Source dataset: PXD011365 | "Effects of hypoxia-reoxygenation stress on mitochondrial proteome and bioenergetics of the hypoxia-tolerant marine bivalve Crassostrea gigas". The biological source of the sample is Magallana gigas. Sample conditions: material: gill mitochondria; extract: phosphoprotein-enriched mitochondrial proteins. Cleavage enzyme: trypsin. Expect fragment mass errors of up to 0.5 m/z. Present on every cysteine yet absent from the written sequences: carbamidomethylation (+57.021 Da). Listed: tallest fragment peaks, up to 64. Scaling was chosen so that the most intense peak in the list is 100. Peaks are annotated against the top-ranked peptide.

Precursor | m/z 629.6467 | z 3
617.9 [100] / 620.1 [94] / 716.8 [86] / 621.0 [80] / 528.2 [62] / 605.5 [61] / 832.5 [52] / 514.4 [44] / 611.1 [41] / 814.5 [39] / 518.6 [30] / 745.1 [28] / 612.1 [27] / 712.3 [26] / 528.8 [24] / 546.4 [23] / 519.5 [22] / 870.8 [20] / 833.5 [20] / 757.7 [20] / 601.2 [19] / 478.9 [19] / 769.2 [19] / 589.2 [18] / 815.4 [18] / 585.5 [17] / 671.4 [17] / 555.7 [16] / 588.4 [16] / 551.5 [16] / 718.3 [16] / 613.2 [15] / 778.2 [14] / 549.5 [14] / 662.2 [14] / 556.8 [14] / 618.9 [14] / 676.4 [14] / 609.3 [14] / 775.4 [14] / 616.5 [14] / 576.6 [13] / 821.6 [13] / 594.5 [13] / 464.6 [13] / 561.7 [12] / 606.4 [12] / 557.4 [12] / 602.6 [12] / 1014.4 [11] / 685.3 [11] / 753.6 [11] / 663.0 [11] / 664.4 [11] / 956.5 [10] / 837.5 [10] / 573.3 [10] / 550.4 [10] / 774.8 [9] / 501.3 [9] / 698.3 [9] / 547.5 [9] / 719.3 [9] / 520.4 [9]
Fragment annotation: b9^2+ (478.9), b10^2+ (528.2), y5 (546.4), y5 iso1 (547.5), b12^2+ (585.5), y18^3+ or y13-18^2+ (611.1), y13^2+ (620.1), b14^2+ (671.4), y7 (718.3), y7 iso1 (719.3), y8 (775.4), y16^2+ (778.2), b17^2+ (821.6), y9 (832.5), y9 iso1 (833.5), b9 (956.5)
Peptide: GFQNAMGHIVGGTANSVAR
Confidence: 0.99
PTMs: none | Elemental formula: C79H127N27O25S | Calculated monoisotopic mass: 1885.9217 Da | Precursor mass error: -1.8 ppm | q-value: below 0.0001 | Neutral mass: 1885.918 Da